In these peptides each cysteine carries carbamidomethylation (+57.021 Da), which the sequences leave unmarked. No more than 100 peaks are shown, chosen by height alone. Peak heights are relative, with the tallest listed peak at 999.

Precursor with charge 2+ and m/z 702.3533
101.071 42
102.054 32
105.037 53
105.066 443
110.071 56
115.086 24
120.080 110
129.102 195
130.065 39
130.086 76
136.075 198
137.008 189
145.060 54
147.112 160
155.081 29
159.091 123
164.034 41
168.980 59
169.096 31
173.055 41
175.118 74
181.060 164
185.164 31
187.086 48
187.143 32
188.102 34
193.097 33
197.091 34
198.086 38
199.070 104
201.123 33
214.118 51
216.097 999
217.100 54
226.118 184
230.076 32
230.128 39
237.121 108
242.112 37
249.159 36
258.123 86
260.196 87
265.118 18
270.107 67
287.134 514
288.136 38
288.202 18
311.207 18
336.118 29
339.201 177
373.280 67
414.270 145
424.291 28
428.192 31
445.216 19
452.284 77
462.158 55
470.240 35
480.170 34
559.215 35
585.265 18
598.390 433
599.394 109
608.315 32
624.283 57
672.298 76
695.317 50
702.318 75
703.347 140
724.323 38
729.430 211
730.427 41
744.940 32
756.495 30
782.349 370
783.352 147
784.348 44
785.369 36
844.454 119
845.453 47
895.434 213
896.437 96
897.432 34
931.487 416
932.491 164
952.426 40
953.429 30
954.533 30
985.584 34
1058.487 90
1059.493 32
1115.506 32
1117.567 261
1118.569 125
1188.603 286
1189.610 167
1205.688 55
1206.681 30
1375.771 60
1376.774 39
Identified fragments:
  101.071 Imm-Q
  129.102 y_1-H2O
  130.086 y_1-NH3
  147.112 y_1
  159.091 Imm-W
  188.102 a_2
  198.086 b_2-H2O
  199.070 b_2-NH3
  216.097 b_2
  217.100 b_2 M+1
  226.118 int PQ
  230.128 int AW-CO
  258.123 int AW
  260.196 y_2
  270.107 b_3-NH3
  287.134 b_3
  288.136 b_3 M+1
  339.201 int PQI
  373.280 y_3
  452.284 int PQII
  470.240 int MPQI
  598.390 y_5
  599.394 y_5 M+1
  729.430 y_6
  730.427 y_6 M+1
  844.454 y_7
  845.453 y_7 M+1
  931.487 y_8
  932.491 y_8 M+1
  1117.567 y_9
  1118.569 y_9 M+1
  1188.603 y_10
  1189.610 y_10 M+1
Peptide: SQAWSDMPQIIK - 99%
Calculated mass: 1402.6915 Da
Precursor mass error: +0.4 ppm
Bond coverage: 9 of 11
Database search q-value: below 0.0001
Neutral mass: 1402.692 Da

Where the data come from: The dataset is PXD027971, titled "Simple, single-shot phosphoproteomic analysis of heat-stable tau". Species listed for the study: Macaca mulatta and Rattus norvegicus. The study develops an antibody-free, single-shot LC-MS/MS method to profile phosphorylation across the whole heat-stable tau protein, first in young versus aged rat frontal cortex and then in rhesus macaque prefrontal cortex. Macaques of different ages, young (<18 years) and aged (>18 years), including an aged animal with known low tau phosphorylation, were analysed. Each sample was run as total lysate and after TiO2 phosphopeptide enrichment, using either DTT or TCEP reduction. Experimental condition: material: dorsolateral prefrontal cortex; time: 15.5 years of age; age group: young; extract: heat-stable fraction, total lysate (unenriched). The protease here was trypsin. Note that the instrument was Q Exactive.